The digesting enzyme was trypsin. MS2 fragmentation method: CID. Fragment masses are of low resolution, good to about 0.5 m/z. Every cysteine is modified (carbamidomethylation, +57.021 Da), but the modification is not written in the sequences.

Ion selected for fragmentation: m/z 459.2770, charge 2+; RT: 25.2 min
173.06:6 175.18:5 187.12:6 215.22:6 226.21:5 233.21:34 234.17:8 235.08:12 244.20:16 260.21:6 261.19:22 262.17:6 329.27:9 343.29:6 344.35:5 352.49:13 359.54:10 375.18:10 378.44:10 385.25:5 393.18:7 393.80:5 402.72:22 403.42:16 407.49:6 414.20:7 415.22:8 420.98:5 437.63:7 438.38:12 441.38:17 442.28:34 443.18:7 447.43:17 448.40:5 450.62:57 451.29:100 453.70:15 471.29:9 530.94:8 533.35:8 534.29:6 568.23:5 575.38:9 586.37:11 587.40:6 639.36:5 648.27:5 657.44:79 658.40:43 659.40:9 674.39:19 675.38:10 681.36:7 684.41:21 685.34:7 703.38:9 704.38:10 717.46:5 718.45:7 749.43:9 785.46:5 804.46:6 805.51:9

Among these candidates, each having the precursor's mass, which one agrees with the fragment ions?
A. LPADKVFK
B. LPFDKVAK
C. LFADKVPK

C
Matches among the b and y ions: 4 for A, 2 for B and 12 for C.

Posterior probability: 99%
Fragment ions:
226.21  y2-H2O
233.21  a2
244.20  y2
261.19  b2
343.29  y3
402.72  y7(2+)
450.62  parent-H2O(2+)
471.29  y4
575.38  b5
586.37  y5
639.36  y6-H2O
657.44  y6
658.40  y6 13C
674.39  b6
675.38  b6 13C
804.46  y7